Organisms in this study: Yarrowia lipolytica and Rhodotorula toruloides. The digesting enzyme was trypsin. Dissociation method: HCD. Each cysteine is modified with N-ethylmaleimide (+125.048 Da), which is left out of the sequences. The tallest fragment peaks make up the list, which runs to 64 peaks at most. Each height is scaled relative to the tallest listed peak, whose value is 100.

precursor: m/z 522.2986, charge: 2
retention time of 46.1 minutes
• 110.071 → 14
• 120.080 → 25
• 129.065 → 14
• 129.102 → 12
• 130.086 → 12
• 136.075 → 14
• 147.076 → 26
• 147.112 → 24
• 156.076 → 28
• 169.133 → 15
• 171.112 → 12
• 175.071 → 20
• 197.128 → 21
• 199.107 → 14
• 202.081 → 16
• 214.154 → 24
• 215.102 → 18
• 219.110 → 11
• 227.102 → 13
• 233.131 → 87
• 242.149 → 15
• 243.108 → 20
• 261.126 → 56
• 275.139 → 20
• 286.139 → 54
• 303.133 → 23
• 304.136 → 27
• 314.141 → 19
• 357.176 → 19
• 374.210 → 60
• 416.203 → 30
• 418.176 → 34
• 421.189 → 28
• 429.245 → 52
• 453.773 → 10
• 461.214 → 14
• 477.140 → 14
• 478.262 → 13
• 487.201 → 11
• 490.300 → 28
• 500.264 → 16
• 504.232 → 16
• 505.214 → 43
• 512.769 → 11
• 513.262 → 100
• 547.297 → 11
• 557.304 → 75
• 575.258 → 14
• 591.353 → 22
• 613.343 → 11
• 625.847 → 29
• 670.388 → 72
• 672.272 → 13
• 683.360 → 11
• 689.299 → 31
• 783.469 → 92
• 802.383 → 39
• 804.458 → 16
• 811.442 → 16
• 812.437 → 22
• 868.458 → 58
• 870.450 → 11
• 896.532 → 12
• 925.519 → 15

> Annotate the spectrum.
147.11 (y1), 429.25 (y5), 557.30 (y7), 670.39 (y8), 783.47 (y9), 261.13 (b2), 374.21 (b3), 129.10 (y1-H2O), 130.09 (y1-NH3), 197.13 (b2-CH4SO), 233.13 (a2), 490.30 (parent-CH4SO 2+), 242.15 (internal LGA)

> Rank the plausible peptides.
M(ox)ILLGAPGAGK
Assignment confidence: firm, 99%
Other candidates: none

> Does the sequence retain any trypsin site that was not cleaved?
None present.